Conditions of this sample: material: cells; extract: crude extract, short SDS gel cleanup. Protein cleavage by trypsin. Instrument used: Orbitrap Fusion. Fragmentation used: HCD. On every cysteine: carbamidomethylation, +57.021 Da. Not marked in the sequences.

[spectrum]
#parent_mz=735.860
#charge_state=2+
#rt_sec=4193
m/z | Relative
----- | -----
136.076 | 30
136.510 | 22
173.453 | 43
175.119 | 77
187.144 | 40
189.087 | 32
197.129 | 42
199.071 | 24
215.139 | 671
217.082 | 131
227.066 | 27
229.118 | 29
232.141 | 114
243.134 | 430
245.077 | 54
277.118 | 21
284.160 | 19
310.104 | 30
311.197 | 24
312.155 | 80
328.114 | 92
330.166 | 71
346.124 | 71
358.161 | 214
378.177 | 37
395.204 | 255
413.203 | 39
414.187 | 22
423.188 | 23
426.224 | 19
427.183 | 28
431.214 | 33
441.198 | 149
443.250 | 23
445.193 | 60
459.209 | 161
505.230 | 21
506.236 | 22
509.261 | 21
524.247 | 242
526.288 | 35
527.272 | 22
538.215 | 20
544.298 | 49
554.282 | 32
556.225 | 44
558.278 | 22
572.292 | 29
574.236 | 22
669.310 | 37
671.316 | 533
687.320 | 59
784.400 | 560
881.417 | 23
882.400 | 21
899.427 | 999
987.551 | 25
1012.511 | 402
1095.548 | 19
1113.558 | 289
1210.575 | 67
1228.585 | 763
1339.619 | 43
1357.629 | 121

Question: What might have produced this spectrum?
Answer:
1) LEDTLDLFEYGR, confident

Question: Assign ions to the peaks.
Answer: y1 at 175.12, y2 at 232.14, y3 at 395.20, y4 at 524.25, y5 at 671.32, y6 at 784.40, y7 at 899.43, y8 at 1012.51, y9 at 1113.56, y10 at 1228.59, y11 at 1357.63, b2 at 243.13, b3 at 358.16, b4 at 459.21, b5 at 572.29, b6 at 687.32, y3-NH3 at 378.18, y4-H2O at 506.24, y7-H2O at 881.42, y7-NH3 at 882.40, y9-H2O at 1095.55, y10-H2O at 1210.58, y11-H2O at 1339.62, b4-H2O at 441.20, b5-H2O at 554.28, b6-H2O at 669.31, a2 at 215.14, a3 at 330.17, a4 at 431.21, a5 at 544.30, int. DT-CO at 189.09, int. DT-H2O at 199.07, int. DT at 217.08, int. ED-H2O at 227.07, int. LD at 229.12, int. ED at 245.08, int. FE at 277.12, int. EDT-H2O at 328.11, int. EDT at 346.12, int. TLDL at 443.25, int. DTLD at 445.19, int. DLFE at 505.23, immonium Y at 136.08

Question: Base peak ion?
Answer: m/z: 899.427 | Ion: y7 | Description: the last 7 residues (DLFEYGR), charge 1+